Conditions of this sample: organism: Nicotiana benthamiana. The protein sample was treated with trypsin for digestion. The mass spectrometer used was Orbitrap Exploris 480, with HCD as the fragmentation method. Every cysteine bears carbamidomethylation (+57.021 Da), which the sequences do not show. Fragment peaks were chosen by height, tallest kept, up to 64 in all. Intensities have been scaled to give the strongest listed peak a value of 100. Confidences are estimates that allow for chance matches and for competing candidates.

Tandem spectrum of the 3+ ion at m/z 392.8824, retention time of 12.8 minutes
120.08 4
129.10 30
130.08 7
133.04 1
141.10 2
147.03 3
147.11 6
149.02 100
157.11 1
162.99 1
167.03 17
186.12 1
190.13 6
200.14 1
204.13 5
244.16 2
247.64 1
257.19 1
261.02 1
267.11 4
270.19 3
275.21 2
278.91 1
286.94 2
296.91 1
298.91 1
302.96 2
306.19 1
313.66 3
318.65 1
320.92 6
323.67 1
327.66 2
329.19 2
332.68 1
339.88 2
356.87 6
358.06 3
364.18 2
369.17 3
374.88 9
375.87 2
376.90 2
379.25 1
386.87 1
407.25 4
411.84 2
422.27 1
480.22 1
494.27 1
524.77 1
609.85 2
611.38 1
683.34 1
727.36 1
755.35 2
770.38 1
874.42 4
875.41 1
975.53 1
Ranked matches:
* RLHSCTFKK - 99%
PTMs: only the fixed ones
Monoisotopic mass: 1175.6233 Da
Precursor mass error: +1.7 ppm
Backbone bonds with an ion: 7 of 8
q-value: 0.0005
Identified fragments: 129.10 y1-18, 130.08 y1-17, 147.11 y1, 204.13 b3(2+), 120.08 imm. F, 407.25 b3, 270.19 b2, 369.17 b6-18(2+), 327.66 b5(2+), 755.35 b6, 275.21 y2, 727.36 a6, 422.27 y3, 247.64 b4(2+), 683.34 y5, 257.19 y2-18, 133.04 imm. C(cam), 379.25 a3, 386.87 precursor-18(3+), 318.65 b5-18(2+), 770.38 y6, 494.27 b4